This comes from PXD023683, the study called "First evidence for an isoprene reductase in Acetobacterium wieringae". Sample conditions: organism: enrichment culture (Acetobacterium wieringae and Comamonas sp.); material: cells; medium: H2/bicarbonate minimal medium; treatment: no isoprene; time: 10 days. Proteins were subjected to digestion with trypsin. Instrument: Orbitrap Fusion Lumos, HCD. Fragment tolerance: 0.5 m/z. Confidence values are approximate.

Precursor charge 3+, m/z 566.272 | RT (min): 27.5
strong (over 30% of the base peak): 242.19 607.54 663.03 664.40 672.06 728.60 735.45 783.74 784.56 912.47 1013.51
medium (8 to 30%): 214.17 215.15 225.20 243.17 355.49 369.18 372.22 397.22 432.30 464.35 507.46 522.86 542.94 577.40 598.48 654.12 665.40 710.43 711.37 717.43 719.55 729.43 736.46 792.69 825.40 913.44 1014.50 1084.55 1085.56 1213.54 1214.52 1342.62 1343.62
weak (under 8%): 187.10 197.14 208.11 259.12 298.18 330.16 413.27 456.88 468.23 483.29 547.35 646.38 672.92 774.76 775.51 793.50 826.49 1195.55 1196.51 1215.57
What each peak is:
728.60 y12(2+)
672.06 y11(2+)
912.47 y7
242.19 b2
1013.51 y8
663.03 y11-H2O(2+)
607.54 y10(2+)
710.43 y5
1084.55 y9
1213.54 y10
1014.50 y8 M+1
542.94 y9(2+)
1085.56 y9 M+1
792.69 y13(2+)
1214.52 y10 M+1
598.48 y10-H2O(2+)
913.44 y7 M+1
825.40 y6
507.46 y8(2+)
1342.62 y11
432.30 y3
225.20 b2-NH3
719.55 y12-H2O(2+)
1343.62 y11 M+1
214.17 a2
547.35 y4
259.12 y2-NH3
826.49 y6 M+1
456.88 y7(2+)
413.27 y6(2+)
1196.51 y10-NH3
1195.55 y10-H2O
Top hit: IQIEEATSDYDREK (confidence 0.99)
Calculated mass: 1695.7952 Da